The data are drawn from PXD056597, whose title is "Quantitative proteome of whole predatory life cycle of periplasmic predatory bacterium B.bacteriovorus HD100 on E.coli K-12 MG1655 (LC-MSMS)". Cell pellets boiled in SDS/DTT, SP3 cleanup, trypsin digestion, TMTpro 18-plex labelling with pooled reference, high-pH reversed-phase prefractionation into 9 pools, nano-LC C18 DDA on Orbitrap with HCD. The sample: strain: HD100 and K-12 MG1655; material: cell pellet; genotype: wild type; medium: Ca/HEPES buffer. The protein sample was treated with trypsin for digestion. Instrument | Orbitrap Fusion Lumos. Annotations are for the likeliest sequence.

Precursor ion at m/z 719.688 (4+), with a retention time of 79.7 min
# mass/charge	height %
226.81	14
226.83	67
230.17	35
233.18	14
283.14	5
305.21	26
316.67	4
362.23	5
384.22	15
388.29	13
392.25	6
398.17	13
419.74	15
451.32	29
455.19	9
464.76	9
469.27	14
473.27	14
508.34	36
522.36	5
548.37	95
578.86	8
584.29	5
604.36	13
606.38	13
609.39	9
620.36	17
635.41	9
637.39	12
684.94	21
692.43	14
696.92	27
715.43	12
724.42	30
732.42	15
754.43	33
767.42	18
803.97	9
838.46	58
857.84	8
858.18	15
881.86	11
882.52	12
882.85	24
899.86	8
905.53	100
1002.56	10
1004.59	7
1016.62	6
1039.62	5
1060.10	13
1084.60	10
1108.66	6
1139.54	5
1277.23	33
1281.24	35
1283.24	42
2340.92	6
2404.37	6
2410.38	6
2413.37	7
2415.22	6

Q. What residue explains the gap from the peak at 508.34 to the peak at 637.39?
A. The two peaks differ by 129.05; this matches glutamate (E), residue mass 129.04.

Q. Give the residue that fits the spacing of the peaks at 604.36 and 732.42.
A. Between the peaks lies a gap of 128.06, matching glutamine (Q), for which the residue mass is 128.06.

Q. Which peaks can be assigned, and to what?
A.
451.32 y1 +K[TMTpro]
508.34 y2 +G
637.39 y3 +E
724.42 y4 +S
578.86 y5++ +K[TMTpro]
635.41 y6++ +L
684.94 y7++ +V
715.43 y11+++
362.23 b1 +[TMTpro]-G
604.36 b3 +LE
732.42 b4 +Q
696.92 b7++ +IK[TMTpro]D
754.43 b8++ +D
803.97 b9++ +V
620.36 y3-NH3
305.21 intact tag

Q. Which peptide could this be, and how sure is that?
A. [TMTpro]-GLEQIK[TMTpro]DDVLK[TMTpro]SEGK[TMTpro], high